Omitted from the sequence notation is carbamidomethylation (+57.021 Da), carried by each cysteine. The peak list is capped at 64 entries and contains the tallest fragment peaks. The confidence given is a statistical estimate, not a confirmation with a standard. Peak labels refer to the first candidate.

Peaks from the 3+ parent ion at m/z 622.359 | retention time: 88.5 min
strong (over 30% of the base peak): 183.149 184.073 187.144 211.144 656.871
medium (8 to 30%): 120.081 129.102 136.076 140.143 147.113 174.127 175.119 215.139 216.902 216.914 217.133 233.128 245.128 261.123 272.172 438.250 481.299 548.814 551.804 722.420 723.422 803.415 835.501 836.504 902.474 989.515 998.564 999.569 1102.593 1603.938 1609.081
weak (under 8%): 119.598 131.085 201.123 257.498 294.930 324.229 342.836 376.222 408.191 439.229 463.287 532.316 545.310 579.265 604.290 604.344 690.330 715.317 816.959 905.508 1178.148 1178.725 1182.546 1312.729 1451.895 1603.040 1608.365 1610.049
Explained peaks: 187.144 (a(2)), 656.871 (y(11) 2+), 215.139 (b(2)), 989.515 (y(8)), 175.119 (y(1)), 136.076 (Imm-Y), 551.804 (y(9) 2+), 902.474 (y(7)), 1102.593 (y(9)), 803.415 (y(6)), 690.330 (y(5)), 324.229 (int(LPL)), 1312.729 (y(11)), 439.229 (y(3)), 816.959 (y(14)-H2O 2+)
Best hit: TLQPLPLLSVLNHYTR, probability 0.99
Chemical formula: C86H141N23O23 | Theoretical neutral mass: 1864.0571 Da | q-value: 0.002 | From protein: Mov34-domain-containing protein (A0A0F7SNV5) | Location: 16-31 | Organism: Phaffia rhodozyma | Measured neutral mass: 1864.055 Da | Peptide ends: one end was not made by the enzyme

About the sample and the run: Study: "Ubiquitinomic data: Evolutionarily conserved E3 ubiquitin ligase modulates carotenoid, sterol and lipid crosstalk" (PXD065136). The biological source of the sample is Phaffia rhodozyma. Recorded for this sample: strain: CBS 6938; genotype: wild type; material: cells; time: 12 h culture; extract: K-ε-GG ubiquitin remnant peptide enrichment. The proteins were cleaved with trypsin. Recorded with HCD fragmentation (instrument: Q Exactive HF-X).